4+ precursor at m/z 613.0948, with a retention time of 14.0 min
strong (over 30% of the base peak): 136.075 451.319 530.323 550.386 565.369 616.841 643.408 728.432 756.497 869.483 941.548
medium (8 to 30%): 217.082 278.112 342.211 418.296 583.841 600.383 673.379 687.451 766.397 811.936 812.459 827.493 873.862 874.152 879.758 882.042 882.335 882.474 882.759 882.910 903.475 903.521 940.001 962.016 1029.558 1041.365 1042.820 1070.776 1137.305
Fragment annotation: 451.319 [y1 +K(tmtpro)]; 550.386 [y2 +V]; 687.451 [y3 +H]; 903.521 [y5 +SE]; 616.841 [y8^2+ +SEL]; 673.379 [y9^2+ +L]; 811.936 [y11^2+ +NY]; 418.296 [b1 +(tmtpro)-I]; 565.369 [b2 +F]; 728.432 [b3 +Y]; 827.493 [b4 +V]; 941.548 [b5 +N]; 217.082 [int. SE]; 278.112 [int. NY]; 136.075 [Imm-Y]
Interpretation: (tmtpro)-IFYVNYLSELSEHVK(tmtpro)
Probability correct: 0.99
Other contenders: none
Mass error: -2.0 ppm | Backbone bonds with an ion: 11 of 14 | Source protein: Rho GTPase-activating protein 1 (ARHGAP1, Q07960) | Measured neutral mass: 2448.350 Da | Order not fixed by the main ion series: S8-L10, S11-E12
Apparently also in the isolation window: (tmtpro)-GPALLVLGPDAIQLR (3+), giving 530.323 [b3]; 600.383 [y5]; 643.408 [b4]; 756.497 [b5]; 812.459 [y7]; 869.483 [y8]

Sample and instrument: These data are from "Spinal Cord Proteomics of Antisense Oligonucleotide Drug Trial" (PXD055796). The sample was sourced from Homo sapiens. Recorded for this sample: run type: fraction series; material: spinal cord tissue; extract: high-pH reversed-phase peptide fraction; fraction: 25. The protein sample was treated with trypsin for digestion. Spectra were recorded on Orbitrap Astral using HCD fragmentation.